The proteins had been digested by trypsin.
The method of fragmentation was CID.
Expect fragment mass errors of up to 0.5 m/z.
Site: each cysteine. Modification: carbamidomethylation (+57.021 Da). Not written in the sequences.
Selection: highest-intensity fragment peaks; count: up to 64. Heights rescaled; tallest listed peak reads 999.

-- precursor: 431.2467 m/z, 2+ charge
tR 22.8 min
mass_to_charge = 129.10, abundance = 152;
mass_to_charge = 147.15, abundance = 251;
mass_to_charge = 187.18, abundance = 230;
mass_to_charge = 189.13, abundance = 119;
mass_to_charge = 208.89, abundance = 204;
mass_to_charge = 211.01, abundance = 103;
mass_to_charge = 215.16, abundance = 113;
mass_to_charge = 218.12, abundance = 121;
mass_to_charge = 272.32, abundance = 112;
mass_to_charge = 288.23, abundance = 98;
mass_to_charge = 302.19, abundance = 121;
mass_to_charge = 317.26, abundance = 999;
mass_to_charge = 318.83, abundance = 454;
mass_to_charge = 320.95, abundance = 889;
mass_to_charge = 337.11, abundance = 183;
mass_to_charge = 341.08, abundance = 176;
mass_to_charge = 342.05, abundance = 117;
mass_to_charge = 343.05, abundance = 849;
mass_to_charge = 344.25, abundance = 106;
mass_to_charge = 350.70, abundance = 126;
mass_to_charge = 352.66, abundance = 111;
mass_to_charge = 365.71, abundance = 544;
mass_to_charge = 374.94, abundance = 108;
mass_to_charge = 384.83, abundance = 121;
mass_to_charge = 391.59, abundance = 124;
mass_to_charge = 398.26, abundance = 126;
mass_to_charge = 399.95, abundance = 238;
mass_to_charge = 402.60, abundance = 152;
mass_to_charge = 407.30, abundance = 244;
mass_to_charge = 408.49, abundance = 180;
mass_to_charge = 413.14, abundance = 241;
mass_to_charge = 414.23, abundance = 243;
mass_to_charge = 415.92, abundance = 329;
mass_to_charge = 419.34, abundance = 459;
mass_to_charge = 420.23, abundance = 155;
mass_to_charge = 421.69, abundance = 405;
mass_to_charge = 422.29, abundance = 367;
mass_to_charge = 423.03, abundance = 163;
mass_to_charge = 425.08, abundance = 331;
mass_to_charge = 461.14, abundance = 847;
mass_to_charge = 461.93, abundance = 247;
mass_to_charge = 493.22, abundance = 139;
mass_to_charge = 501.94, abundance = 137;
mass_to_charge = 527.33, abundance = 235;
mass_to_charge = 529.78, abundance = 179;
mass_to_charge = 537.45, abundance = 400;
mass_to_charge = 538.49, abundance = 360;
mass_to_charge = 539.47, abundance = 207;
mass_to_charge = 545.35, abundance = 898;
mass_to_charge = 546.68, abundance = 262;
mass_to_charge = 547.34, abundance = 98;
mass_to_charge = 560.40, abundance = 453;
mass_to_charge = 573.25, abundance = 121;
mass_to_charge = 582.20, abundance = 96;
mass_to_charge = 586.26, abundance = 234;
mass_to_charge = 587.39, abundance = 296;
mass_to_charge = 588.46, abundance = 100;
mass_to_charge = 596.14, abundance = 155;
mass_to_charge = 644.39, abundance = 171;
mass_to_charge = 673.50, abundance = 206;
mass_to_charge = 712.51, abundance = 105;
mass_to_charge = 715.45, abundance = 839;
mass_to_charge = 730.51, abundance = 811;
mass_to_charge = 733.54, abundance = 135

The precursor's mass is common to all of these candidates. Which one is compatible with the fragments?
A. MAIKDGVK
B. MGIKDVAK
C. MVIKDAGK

Option B: MGIKDVAK. b and y ions matched in the spectrum: 5 for A, 14 for B and 6 for C.

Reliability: firm
Peak identities:
- 147.15: y1
- 189.13: b2
- 218.12: y2
- 302.19: b3
- 317.26: y3
- 365.71: y7++
- 422.29: precursor-H2O++
- 527.33: b5-H2O
- 545.35: b5
- 560.40: y5
- 644.39: b6
- 673.50: y6
- 712.51: y7-H2O
- 715.45: b7
- 730.51: y7